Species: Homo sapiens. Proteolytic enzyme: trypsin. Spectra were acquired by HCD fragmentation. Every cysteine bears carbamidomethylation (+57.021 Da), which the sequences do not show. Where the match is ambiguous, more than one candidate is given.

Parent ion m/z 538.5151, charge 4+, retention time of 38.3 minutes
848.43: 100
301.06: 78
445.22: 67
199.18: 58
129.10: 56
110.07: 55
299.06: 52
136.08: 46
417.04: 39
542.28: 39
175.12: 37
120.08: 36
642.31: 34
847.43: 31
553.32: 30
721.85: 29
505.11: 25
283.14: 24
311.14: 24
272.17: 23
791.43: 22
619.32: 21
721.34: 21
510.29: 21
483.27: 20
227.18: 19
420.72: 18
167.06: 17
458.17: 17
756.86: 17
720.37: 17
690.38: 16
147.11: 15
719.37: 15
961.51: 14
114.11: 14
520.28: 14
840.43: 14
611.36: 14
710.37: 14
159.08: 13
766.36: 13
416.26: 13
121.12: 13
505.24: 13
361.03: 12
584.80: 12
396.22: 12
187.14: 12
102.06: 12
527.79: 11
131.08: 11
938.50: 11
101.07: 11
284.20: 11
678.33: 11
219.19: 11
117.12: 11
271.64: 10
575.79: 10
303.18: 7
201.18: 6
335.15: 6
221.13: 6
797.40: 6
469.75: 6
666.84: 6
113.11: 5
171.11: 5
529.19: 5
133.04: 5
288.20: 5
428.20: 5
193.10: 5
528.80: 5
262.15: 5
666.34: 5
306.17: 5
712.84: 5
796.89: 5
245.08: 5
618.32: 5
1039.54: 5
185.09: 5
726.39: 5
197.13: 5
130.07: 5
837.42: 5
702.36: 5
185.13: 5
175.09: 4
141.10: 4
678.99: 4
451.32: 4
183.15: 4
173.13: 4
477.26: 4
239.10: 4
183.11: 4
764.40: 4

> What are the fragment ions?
[(175.12, "y1 +R"), (303.18, "y2 +Q"), (416.26, "y3 +L"), (553.32, "y4 +H"), (690.38, "y5 +H"), (791.43, "y6 +T"), (396.22, "y6(2+)"), (938.50, "y7 +F"), (469.75, "y7(2+)"), (1039.54, "y8 +T"), (520.28, "y8(2+)"), (584.80, "y9(2+) +E"), (642.31, "y10(2+) +D"), (721.34, "y12(2+) +SA"), (756.86, "y13(2+) +A"), (445.22, "b4"), (542.28, "b5 +P"), (271.64, "b5(2+)"), (710.37, "b7 +PA"), (797.40, "b8 +S"), (575.79, "y9-H2O(2+)"), (712.84, "y12-NH3(2+)"), (796.89, "y14-NH3(2+)"), (428.20, "b4-NH3"), (101.07, "immonium Q"), (102.06, "immonium E"), (110.07, "immonium H"), (120.08, "immonium F"), (133.04, "immonium C(cam)"), (721.85, "y12(2+)+i")]

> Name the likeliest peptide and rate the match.
- KGVCPPASADETFTHHLQR: 99%